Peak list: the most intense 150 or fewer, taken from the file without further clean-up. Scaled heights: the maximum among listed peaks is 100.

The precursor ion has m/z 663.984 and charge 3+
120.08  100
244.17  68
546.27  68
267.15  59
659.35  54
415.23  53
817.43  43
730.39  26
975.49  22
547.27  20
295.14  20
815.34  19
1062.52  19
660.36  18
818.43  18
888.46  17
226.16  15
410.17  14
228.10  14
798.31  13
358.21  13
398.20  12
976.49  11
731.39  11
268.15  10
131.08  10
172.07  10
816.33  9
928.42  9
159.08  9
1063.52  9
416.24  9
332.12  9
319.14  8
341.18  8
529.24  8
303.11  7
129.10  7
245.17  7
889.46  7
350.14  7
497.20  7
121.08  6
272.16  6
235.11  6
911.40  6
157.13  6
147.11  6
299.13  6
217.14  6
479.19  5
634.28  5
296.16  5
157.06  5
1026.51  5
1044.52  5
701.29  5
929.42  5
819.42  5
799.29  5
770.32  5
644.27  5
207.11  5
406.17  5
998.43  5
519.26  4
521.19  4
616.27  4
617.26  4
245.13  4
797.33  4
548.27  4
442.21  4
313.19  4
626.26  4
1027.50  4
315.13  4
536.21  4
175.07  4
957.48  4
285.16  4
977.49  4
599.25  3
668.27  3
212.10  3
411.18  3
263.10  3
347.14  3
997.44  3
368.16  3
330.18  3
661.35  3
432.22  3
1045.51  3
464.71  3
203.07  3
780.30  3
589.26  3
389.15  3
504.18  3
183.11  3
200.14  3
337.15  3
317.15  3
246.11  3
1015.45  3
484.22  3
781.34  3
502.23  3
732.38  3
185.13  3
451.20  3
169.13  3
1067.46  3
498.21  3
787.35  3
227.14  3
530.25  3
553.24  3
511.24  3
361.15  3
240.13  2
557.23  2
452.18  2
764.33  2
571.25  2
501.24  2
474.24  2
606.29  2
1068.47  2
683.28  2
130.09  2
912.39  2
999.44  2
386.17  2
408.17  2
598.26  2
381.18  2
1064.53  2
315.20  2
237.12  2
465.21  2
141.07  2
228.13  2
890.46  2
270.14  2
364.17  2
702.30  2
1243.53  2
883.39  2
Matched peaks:
Imm-F	120.08
y_2	244.17
y_5	546.27
a_2	267.15
y_6	659.35
y_4	415.23
y_8	817.43
y_7	730.39
y_10	975.49
y_5 iso1	547.27
b_2	295.14
b_7	815.34
y_11	1062.52
y_6 iso1	660.36
y_8 iso1	818.43
y_9	888.46
y_2-18	226.16
b_3	410.17
internal SSA-18	228.10
b_7-17	798.31
y_3	358.21
y_4-17	398.20
y_10 iso1	976.49
y_7 iso1	731.39
a_2 iso1	268.15
internal SA-28	131.08
internal GN	172.07
b_7 iso1	816.33
b_8	928.42
internal SA	159.08
y_11 iso1	1063.52
internal FDS-18	332.12
internal FGN	319.14
y_3-17	341.18
y_5-17	529.24
internal MGN	303.11
y_1-18	129.10
y_2 iso1	245.17
y_9 iso1	889.46
internal FDS	350.14
b_4	497.20
Imm-F iso1	121.08
internal SAI	272.16
internal SF	235.11
b_8-17	911.40
internal AI-28	157.13
y_1	147.11
internal IM-28	217.14
b_4-18	479.19
internal SS-18	157.06
y_11-18	1044.52
b_6	701.29
b_8 iso1	929.42
y_8 iso2	819.42
b_5	644.27
internal SF-28	207.11
internal SFGN	406.17
b_9-17	998.43
a_5	616.27
internal IM	245.13
b_7-18	797.33
y_5 iso2	548.27
b_5-18	626.26
internal SS	175.07
y_10-18	957.48
internal GNL	285.16
y_10 iso2	977.49
internal NP	212.10
b_3 iso1	411.18
internal FD	263.10
b_9-18	997.44
y_6(2+)	330.18
internal FGNL	432.22
internal DS	203.07
internal NL-28	200.14
internal SASA	317.15
internal SSA	246.11
b_9	1015.45
internal AI	185.13
a_7	787.35
y_2-17	227.14
y_5-17 iso1	530.25
b_6-18	683.28
y_1-17	130.09
b_9-17 iso1	999.44
y_11 iso2	1064.53
internal SA-18	141.07
internal NL	228.13
y_9 iso2	890.46
b_6 iso1	702.30
b_12-17	1243.53
Candidate sequences: {"FFDSFGNLSSASAIMGNPK": "99%"}
PTMs: none | Calculated mass: 1988.9302 Da | Intensity explained: 85% | Cleavages seen: 17 of 18 | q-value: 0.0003 | Order taken from the database: none

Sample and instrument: Sample source (organism): Homo sapiens. Conditions of this sample: material: cord blood serum; clinical group: HLA-conferred type 1 diabetes risk; time: birth. Enzyme used for proteolysis: trypsin. The measurements used Q Exactive HF as the mass spectrometer and HCD for fragmentation.